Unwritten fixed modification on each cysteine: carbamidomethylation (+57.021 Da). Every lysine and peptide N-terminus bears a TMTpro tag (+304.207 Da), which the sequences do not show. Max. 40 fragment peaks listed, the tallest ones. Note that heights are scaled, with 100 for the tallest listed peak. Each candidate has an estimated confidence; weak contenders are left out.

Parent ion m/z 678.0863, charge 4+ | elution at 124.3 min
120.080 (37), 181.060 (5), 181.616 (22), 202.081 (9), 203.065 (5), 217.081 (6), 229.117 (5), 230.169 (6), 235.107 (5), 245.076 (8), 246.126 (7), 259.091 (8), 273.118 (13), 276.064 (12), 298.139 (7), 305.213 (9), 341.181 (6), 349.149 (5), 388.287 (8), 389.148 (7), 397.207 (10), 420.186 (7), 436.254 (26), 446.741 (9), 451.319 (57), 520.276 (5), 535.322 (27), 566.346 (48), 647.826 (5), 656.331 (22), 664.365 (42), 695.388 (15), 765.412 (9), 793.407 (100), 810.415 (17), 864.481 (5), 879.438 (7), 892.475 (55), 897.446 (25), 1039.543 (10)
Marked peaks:
m/z 451.32: y1
m/z 566.35: y2
m/z 695.39: y3
m/z 810.42: y4
m/z 897.45: y5
m/z 436.25: b1
m/z 535.32: b2
m/z 664.37: b3
m/z 793.41: b4
m/z 892.48: b5
m/z 1039.54: b6
m/z 879.44: y5-H2O
m/z 765.41: a4
m/z 864.48: a5
m/z 202.08: int(SN)
m/z 203.07: int(SD)
m/z 217.08: int(DE-CO)
m/z 229.12: int(VE)
m/z 235.11: int(FS)
m/z 245.08: int(DE)
m/z 259.09: int(EE)
m/z 273.12: int(SNA)
m/z 276.06: int(DC)
m/z 349.15: int(FSN)
m/z 389.15: int(IDC)
m/z 420.19: int(FSNA)
m/z 120.08: imm F
m/z 305.21: cleaved tag
Top hit: MVEEVFSNAIDCLSDEDK (confidence 0.99)
Mods: only the fixed ones; Calculated monoisotopic mass: 2708.3170 Da; Precursor error: -0.3 ppm; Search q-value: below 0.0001; Species: Homo sapiens

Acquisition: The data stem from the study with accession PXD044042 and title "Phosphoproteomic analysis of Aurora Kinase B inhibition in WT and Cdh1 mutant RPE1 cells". This one is from Homo sapiens. Experimental condition: strain: RPE1; material: cells; tmt mix: wild type and Cdh1 mutant, barasertib and untreated. Digest: trypsin. Acquired on Orbitrap Eclipse with HCD.